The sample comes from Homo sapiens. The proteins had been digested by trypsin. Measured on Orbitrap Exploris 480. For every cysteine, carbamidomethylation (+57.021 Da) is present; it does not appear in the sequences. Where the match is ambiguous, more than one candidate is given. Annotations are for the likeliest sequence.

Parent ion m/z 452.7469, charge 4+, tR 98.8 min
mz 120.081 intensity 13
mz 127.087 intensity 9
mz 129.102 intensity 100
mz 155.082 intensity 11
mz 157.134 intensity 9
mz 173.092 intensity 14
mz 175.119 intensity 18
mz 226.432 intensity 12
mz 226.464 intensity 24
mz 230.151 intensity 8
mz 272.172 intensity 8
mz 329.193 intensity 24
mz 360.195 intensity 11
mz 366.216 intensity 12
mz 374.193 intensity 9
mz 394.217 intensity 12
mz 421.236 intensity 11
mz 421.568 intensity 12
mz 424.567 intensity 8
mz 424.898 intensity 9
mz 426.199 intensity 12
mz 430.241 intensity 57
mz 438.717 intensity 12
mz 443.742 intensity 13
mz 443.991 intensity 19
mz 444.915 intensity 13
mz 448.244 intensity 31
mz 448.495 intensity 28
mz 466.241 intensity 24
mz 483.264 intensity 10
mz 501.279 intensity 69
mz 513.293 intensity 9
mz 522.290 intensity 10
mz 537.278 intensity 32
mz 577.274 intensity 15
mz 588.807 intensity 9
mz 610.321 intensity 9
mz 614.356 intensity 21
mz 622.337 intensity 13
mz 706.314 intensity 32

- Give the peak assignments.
  175.119  y1
272.172  y2
329.193  y3
430.241  y4
501.279  y5
614.356  y6
522.290  y10^2
394.217  y11^3
483.264  y5-18
513.293  y10-18^2
426.199  b4-18
610.321  b6-18
374.193  b7-18^2
438.717  b8-18^2
588.807  b11-18^2
173.092  a2
448.244  prec-18^4
448.495  prec-17^4
127.087  int. GP-28
155.082  int. GP
230.151  int. TK

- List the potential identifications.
  EAKDLAHEATKLATGPR
Reliability: 99%

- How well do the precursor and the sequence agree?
  Calculated m/z 452.7470 implies an error of -0.2 ppm.